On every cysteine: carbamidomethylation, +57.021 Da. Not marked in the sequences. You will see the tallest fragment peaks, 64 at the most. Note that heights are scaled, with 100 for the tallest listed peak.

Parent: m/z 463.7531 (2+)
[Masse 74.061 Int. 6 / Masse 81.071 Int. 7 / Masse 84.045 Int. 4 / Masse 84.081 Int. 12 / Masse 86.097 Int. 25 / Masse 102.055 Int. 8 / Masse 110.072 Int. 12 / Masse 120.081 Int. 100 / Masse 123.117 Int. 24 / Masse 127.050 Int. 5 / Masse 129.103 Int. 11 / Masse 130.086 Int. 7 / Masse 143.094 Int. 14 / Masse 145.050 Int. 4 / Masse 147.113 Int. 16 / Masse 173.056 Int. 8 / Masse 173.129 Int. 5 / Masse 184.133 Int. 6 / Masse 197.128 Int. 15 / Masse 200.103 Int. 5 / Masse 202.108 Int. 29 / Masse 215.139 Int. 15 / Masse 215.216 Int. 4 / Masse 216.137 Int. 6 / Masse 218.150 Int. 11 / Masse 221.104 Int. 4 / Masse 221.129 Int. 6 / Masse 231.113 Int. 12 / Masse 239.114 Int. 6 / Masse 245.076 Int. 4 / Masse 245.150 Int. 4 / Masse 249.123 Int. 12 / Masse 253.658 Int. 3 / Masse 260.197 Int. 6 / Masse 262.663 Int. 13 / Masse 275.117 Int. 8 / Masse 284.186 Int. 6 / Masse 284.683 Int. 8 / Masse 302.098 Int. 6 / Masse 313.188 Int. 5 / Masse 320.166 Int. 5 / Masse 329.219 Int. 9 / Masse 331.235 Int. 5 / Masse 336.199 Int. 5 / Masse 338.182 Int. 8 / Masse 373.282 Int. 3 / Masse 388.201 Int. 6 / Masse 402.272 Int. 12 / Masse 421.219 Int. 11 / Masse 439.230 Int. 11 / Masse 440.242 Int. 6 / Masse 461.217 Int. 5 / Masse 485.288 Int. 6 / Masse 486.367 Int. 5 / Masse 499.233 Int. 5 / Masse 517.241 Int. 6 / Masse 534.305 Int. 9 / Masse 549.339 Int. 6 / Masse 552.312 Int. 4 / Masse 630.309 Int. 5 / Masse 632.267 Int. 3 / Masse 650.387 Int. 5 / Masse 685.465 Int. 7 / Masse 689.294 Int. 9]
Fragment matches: 74.061 (imm(T)), 84.045 (imm(E-H2O)), 84.081 (imm(K-NH3)), 86.097 (imm(L/I)), 102.055 (a1), 120.081 (imm(F)), 129.103 (y1-H2O), 130.086 (y1-NH3), 147.113 (y1), 218.150 (y2), 249.123 (a2), 331.235 (y3), 402.272 (y4), 549.339 (y5), 650.387 (y6)
Proposed sequence: EFTFALAK, high, 99%
Modified residues: none
Monoisotopic mass: 925.4909 Da
Mass error: +0.8 ppm
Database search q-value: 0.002
Protein match: Beta-hydroxyacyl-ACP dehydratase (Esi_0309_0028, D7FWP0)
Protein positions: 223-230

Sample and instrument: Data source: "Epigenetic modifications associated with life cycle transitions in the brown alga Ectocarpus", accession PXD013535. The sample was taken from Ectocarpus siliculosus. Digestion enzyme: trypsin. Instrument: Q Exactive HF-X, HCD.